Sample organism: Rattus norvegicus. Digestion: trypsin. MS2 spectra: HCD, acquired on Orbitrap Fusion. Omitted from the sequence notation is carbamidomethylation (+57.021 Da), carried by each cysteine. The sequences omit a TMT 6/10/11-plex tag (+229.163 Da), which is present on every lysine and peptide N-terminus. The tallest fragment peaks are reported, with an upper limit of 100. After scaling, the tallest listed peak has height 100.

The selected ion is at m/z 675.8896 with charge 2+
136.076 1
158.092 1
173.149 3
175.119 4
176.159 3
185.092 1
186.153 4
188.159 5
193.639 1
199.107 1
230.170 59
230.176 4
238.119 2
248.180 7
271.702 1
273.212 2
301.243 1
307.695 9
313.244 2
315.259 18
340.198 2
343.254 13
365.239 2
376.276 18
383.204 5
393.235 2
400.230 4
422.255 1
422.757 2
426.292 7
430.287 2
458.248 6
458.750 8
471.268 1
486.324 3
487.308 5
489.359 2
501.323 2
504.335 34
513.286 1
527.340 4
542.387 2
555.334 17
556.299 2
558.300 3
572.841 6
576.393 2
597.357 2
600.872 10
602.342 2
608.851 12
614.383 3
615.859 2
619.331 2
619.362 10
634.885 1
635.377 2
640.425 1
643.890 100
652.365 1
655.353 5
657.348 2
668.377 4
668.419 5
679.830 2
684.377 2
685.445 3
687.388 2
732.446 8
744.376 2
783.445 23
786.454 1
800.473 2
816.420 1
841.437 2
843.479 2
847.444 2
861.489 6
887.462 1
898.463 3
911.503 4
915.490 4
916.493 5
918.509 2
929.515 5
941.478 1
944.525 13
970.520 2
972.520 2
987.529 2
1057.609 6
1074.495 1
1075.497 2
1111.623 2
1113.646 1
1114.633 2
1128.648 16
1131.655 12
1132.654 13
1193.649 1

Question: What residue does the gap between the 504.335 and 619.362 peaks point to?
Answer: A residue mass of 115.027, that of aspartate (D), matches the observed gap of 115.027.

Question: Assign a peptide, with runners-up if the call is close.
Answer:
#1 LM(ox)EIDQK	confident, 99%

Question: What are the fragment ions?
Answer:
- whole tag, 230.170
- a1, 315.259
- b1, 343.254
- y1, 376.276
- b2-64, 426.292
- y2-18, 486.324
- y2-17, 487.308
- y2, 504.335
- b3-64, 555.334
- b3, 619.331
- y3, 619.362
- parent-64(2+), 643.890
- b4-64, 668.419
- y4, 732.446
- b5-64, 783.445
- y5-18, 843.479
- b5, 847.444
- y5, 861.489
- b6-64, 911.503
- y6-64, 944.525

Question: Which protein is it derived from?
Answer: Engulfment and cell motility 1 (Elmo1, G8CYZ7), residues 21 to 27.

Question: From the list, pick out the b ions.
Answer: b1, b3 and b5.